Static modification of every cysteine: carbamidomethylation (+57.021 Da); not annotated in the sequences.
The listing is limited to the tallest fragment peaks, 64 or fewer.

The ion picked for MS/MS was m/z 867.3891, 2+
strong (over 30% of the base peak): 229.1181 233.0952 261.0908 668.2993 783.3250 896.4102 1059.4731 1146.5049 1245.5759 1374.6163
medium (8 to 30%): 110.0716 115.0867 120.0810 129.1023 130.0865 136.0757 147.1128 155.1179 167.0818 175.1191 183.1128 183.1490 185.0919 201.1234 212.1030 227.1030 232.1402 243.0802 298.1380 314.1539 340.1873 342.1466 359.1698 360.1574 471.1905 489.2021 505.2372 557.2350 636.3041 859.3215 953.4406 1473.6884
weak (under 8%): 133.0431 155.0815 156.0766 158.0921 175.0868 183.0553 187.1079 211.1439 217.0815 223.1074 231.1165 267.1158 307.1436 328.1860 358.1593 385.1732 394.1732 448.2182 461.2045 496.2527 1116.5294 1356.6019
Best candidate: EMVEVSYIDYGSEGR (0.99)
Mods: none; Theoretical neutral mass: 1732.7614 Da; Precursor error: +1.3 ppm; Bond coverage: 12 of 14; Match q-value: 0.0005; Protein: Probable ATP-dependent RNA helicase spindle-E (LOC118275626, A0A9R0DEC3); Residues: 980-994; Observed mass: 1732.764 Da; Order not fixed by the main ion series: E1-M2, S12-E13
Peak annotations:
mz,ion
136.0757,Imm-Y
158.0921,y1-17
175.1191,y1
187.1079,int. VS
201.1234,int. VE-28
217.0815,int. SE
229.1181,int. VE
231.1165,int. MV
232.1402,y2
233.0952,a2
243.0802,b2-18
261.0908,b2
328.1860,int. VEV
342.1466,b3-18
360.1574,b3
448.2182,y4
461.2045,a4
471.1905,b4-18
489.2021,b4
505.2372,y5
668.2993,y6
783.3250,y7
896.4102,y8
1059.4731,y9
1146.5049,y10
1245.5759,y11
1356.6019,y12-18
1374.6163,y12
1473.6884,y13

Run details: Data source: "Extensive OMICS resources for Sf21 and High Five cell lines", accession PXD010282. The study's record names Spodoptera frugiperda and Trichoplusia ni. Cleavage enzyme: trypsin. These are deconvoluted peaks, so an ion of higher charge, the precursor included, can appear at its 1+ m/z.